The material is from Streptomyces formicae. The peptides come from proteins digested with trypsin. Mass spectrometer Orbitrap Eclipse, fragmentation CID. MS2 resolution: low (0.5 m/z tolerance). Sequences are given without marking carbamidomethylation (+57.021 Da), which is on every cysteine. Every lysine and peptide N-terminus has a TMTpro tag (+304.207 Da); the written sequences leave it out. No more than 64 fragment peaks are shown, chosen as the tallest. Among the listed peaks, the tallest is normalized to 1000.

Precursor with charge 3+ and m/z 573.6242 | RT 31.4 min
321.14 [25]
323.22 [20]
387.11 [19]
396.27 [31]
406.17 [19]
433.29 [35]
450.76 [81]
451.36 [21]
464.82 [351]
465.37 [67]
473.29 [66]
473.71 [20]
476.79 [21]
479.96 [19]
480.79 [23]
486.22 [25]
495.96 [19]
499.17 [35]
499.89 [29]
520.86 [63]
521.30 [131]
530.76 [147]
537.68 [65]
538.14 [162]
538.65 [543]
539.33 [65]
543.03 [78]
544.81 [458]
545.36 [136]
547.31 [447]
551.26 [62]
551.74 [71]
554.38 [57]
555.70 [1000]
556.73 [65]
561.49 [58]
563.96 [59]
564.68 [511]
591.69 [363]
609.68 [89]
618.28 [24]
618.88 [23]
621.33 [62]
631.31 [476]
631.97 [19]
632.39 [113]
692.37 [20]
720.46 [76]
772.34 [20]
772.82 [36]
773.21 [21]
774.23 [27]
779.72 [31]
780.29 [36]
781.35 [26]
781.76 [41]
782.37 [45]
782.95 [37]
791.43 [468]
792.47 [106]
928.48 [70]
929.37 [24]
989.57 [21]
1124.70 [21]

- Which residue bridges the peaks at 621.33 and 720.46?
  Spacing 99.13 -> valine (V), residue mass 99.07.

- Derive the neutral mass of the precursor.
  1717.851 Da. Working: subtract the proton mass 1.00728 from the m/z, then multiply by 3.

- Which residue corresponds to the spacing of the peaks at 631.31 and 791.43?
  The step is 160.12; cysteine (C) with carbamidomethylation has residue mass 160.03 and matches it.

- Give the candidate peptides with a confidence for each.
  TGTGVAHCPSSNAR, secure, 99%

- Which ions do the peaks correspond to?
  464.82: y8^2+ or b7^2+, 544.81: b8^2+, 621.33: b4, 631.31: y6, 720.46: b5, 791.43: y7, 792.47: y7 isotope

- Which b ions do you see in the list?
  b4, b5 and b8.

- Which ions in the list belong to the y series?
  y6 and y7.